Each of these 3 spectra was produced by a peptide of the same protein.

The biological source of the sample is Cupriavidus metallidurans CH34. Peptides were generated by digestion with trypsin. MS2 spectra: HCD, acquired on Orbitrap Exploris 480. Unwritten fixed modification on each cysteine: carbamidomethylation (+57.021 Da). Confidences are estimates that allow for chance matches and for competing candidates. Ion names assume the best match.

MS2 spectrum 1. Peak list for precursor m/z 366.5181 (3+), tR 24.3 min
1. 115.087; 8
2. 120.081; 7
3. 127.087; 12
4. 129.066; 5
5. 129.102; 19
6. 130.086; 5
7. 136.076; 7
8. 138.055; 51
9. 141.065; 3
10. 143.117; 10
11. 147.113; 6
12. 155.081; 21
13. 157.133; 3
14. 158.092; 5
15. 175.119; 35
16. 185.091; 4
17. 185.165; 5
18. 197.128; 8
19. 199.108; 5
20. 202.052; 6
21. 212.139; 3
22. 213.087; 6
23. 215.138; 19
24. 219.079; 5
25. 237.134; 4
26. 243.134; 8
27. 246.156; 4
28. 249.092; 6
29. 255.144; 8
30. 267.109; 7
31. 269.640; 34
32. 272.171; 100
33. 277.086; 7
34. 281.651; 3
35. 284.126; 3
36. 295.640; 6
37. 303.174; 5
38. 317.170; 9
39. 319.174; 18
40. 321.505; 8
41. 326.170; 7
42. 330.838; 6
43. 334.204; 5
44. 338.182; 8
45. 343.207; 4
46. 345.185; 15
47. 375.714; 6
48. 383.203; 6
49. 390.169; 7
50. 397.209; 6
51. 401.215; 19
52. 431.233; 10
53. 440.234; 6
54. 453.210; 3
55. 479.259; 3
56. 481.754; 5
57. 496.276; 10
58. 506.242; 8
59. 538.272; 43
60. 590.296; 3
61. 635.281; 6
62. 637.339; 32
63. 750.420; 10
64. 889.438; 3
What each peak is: 175.119 -> y1, 272.171 -> y2, 401.215 -> y3, 538.272 -> y4, 269.640 -> y4 2+, 637.339 -> y5, 319.174 -> y5 2+, 750.420 -> y6, 375.714 -> y6 2+, 440.234 -> y7 2+, 219.079 -> b2, 158.092 -> y1-NH3, 255.144 -> y2-NH3, 383.203 -> y3-H2O, 431.233 -> y7-H2O 2+, 155.081 -> b2-CH4SO, 397.209 -> b4-CH4SO, 496.276 -> b5-CH4SO, 453.210 -> b8-H2O 2+, 345.185 -> prec-CH4SO 3+, 215.138 -> internal EI-CO, 237.134 -> internal VH, 243.134 -> internal EI, 249.092 -> internal M[+15.9949]E-CO, 267.109 -> internal HE, 277.086 -> internal M[+15.9949]E, 390.169 -> internal M[+15.9949]EI, 479.259 -> internal EIVH
First choice: AM[+15.9949]EIVHEPR
Probability correct: 0.99

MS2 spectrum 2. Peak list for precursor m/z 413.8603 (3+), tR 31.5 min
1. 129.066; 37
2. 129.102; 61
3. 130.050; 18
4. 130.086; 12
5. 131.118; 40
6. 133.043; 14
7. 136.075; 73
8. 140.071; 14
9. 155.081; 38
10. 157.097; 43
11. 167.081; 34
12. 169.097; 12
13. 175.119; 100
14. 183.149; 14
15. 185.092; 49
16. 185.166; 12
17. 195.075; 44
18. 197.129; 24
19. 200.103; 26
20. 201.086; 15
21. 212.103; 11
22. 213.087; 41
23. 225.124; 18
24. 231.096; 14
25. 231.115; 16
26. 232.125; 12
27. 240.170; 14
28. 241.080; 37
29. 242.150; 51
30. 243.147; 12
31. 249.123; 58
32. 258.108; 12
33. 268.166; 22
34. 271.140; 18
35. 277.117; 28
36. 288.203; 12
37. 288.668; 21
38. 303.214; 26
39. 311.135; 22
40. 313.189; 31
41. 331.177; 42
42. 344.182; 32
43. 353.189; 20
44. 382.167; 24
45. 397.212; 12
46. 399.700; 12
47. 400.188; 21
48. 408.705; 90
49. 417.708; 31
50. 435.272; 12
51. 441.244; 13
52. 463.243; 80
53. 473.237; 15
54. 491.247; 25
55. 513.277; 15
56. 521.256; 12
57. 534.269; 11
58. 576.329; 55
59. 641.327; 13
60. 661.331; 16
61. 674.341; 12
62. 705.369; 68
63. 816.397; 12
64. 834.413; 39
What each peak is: 175.119 -> y1, 303.214 -> y2, 463.243 -> y3, 232.125 -> y3 2+, 576.329 -> y4, 288.668 -> y4 2+, 705.369 -> y5, 353.189 -> y5 2+, 834.413 -> y6, 417.708 -> y6 2+, 491.247 -> y7 2+, 344.182 -> y5-H2O 2+, 816.397 -> y6-H2O, 408.705 -> y6-H2O 2+, 241.080 -> b2-H2O, 231.096 -> a2, 133.043 -> immonium C(cam)
First choice: EEFEEICKR
Probability correct: 0.99

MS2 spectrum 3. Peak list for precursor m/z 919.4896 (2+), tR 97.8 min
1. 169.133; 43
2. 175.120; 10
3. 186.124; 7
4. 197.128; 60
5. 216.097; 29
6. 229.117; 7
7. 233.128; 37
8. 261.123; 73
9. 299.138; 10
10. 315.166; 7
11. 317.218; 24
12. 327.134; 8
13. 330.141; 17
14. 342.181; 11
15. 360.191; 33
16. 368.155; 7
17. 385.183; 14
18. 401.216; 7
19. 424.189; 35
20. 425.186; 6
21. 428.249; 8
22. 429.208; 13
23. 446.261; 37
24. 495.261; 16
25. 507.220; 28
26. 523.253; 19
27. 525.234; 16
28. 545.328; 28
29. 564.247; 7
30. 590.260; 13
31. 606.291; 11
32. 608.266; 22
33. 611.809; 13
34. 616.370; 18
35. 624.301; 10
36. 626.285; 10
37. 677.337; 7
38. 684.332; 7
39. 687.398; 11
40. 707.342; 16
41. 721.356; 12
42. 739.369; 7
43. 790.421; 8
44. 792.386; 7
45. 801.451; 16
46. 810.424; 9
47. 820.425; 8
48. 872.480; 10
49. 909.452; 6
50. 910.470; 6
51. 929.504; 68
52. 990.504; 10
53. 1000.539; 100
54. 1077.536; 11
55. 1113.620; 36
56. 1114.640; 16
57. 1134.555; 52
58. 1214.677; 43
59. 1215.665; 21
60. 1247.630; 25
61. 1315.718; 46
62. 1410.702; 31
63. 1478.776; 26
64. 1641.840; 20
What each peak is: 317.218 -> y3, 446.261 -> y4, 545.328 -> y5, 616.370 -> y6, 687.398 -> y7, 801.451 -> y8, 872.480 -> y9, 929.504 -> y10, 1000.539 -> y11, 1113.620 -> y12, 1214.677 -> y13, 1315.718 -> y14, 1478.776 -> y15, 1641.840 -> y16, 197.128 -> b2, 360.191 -> b3, 523.253 -> b4, 624.301 -> b5, 428.249 -> y4-H2O, 342.181 -> b3-H2O, 606.291 -> b5-H2O, 707.342 -> b6-H2O, 820.425 -> b7-H2O, 1134.555 -> b11-NH3, 169.133 -> a2, 495.261 -> a4, 910.470 -> prec-H2O 2+, 229.117 -> internal VE, 233.128 -> internal PY-CO, 261.123 -> internal PY, 299.138 -> internal YY-CO, 327.134 -> internal YY, 424.189 -> internal PYY, 525.234 -> internal PYYT, 626.285 -> internal PYYTT, 739.369 -> internal PYYTTI
First choice: VPYYTTIAGANAAVEGLK
Probability correct: 0.99
Probably mixed in: NTNVYLGSAELAAICSR (2+, m/z 919.96): 175.120 -> y1, 216.097 -> b2, 330.141 -> b3, 429.208 -> b4, 677.337 -> y6, 790.421 -> y7, 990.504 -> y9, 1077.536 -> y10, 1247.630 -> y12, 1410.702 -> y13

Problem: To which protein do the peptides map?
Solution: Carbamoyl phosphate synthase large chain (carB, Q1LLA4).

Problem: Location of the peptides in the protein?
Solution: EEFEEICKR (193-201), AMEIVHEPR (728-736), VPYYTTIAGANAAVEGLK (1047-1064).

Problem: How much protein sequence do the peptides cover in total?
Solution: Sequence coverage is 3% (36 of 1082 residues).